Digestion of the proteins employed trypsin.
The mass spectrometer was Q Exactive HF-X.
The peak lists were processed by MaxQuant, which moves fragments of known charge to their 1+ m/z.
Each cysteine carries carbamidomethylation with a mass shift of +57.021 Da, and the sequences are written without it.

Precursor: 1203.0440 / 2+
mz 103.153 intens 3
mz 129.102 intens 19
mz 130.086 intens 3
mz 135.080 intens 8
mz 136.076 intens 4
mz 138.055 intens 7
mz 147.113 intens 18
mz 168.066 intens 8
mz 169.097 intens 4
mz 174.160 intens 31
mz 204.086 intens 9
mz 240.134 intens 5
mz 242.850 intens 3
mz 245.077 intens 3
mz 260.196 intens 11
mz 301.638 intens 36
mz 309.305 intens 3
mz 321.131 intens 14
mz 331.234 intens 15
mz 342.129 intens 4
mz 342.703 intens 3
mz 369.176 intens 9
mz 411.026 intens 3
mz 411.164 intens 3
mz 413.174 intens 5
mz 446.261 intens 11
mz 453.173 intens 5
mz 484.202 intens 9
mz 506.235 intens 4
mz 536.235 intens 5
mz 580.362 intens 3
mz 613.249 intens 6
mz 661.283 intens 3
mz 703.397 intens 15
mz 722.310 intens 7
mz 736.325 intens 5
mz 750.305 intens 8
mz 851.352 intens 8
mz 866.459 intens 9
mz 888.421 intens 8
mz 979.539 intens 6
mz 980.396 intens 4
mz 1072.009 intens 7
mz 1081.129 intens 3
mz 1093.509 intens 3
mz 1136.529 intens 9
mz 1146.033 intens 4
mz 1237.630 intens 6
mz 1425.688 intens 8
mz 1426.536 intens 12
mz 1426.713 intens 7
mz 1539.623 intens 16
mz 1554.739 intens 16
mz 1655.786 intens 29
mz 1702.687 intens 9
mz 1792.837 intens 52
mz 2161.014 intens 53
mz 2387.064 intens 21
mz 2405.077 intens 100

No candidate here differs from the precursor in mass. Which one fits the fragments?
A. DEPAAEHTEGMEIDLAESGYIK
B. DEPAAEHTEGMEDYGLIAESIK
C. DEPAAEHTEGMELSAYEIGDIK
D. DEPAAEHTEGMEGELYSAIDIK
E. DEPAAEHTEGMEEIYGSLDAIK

E - DEPAAEHTEGMEEIYGSLDAIK. b and y ions with a match: 16 for A, 16 for B, 16 for C, 16 for D and 23 for E.

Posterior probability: 99%
Identified fragments: 2405.08: precursor; 2161.01: y_20; 1792.84: y_16; 1655.79: y_15; 129.10: y_1-H2O; 147.11: y_1; 1539.62: b_14; 1554.74: y_14; 331.23: y_3; 703.40: y_7; 1426.54: b_13; 446.26: y_4; 260.20: y_2; 484.20: b_5; 866.46: y_8; 1702.69: b_15; 369.18: EPAA internal; 1136.53: y_21-H2O^2; 1425.69: y_13; 851.35: b_8; 750.31: b_7; 888.42: y_16-NH3^2; 1072.01: y_20-H2O^2; 722.31: a_7; 613.25: b_6; 1237.63: y_11; 979.54: y_9; 240.13: PAA internal; 169.10: PA internal; 980.40: b_9; 506.24: PAAEH internal; 342.13: b_3; 136.08: imm Y; 130.09: y_1-NH3; 245.08: b_2